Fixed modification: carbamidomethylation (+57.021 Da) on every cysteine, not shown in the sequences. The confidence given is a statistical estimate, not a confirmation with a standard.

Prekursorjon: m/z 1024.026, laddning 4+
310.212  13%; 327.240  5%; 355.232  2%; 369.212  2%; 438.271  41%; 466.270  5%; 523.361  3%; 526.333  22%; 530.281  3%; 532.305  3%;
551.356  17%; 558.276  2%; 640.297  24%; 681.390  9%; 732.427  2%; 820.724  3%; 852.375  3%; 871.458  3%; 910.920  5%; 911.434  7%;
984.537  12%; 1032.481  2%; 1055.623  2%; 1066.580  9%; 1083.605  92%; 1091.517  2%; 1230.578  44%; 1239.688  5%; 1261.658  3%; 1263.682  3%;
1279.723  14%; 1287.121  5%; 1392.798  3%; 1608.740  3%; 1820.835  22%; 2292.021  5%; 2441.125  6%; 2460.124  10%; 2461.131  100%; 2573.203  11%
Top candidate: SLEDIKNALVPVIQLPAVEQDPDAYRDYGSDSKFTAK [good]
Intensity explained: 68%
Bond coverage: 14 of 36
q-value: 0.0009
Measured neutral mass: 4092.075 Da
Interpreted peaks: 1083.605: b10, 1230.578: y22++, 438.271: int PVIQ, 640.297: int PAVEQD, 1820.835: y16, 551.356: int PVIQL, 1279.723: b12, 310.212: int LVP, 984.537: b9, 2573.203: y23, 2460.124: y22, 1066.580: b10-NH3, 681.390: y6, 466.270: y4, 910.920: y16++, 1287.121: y23++, 2292.021: y20, 1392.798: b13, 871.458: b8, 820.724: y22+++, 530.281: a5, 1608.740: y14, 558.276: b5, 355.232: int IQL, 1032.481: y18++

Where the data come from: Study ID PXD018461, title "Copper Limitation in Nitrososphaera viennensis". Biological source: Nitrososphaera viennensis EN76. Conditions of this sample: strain: EN76; material: cells; treatment: copper limitation (TETA chelator); time: 13 days; extract: TRIzol protein extract. The proteins were cleaved with trypsin. Which instrument? Q Exactive Plus. Charge deconvolution was applied to those fragments whose charge was readable.